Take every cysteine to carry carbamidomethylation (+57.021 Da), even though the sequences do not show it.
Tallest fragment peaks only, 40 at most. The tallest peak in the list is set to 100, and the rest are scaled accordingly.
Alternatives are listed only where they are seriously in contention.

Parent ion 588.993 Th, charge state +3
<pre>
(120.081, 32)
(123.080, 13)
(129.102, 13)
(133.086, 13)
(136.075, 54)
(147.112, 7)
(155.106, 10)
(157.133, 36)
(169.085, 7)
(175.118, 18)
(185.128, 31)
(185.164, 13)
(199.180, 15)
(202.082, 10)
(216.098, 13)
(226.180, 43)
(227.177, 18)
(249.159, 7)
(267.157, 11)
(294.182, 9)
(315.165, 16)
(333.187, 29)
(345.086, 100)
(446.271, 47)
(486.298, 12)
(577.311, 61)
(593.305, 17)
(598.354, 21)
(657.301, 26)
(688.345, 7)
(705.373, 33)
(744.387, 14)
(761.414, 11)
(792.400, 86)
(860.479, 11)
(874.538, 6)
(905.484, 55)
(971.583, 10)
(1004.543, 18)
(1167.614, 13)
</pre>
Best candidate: ALVSNLYVISQMLSAR
Confidence in the match: almost certain, 99%
Modifications: none
Calculated mass: 1763.9604 Da
Explained intensity: 60%
Source protein: Protein transport protein Sec61 subunit alpha isoform 1 (SEC61A1, P61619)
Peak identities: Y immonium (136.075), a2 (157.133), y1 (175.118), b2 (185.128), int(SN) (202.082), int(SQ) (216.098), int(SNL) (315.165), y3 (333.187), y4 (446.271), y5 (577.311), b6 (598.354), y6-NH3 (688.345), y6 (705.373), b7-NH3 (744.387), b7 (761.414), y7 (792.400), b8 (860.479), y8 (905.484), y9 (1004.543), y10 (1167.614)

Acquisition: Species: Homo sapiens. The sample: run type: fraction series; strain: HEK293; material: cells; dose: 1 mg peptide; fraction: 06. Note that fragmentation was by HCD.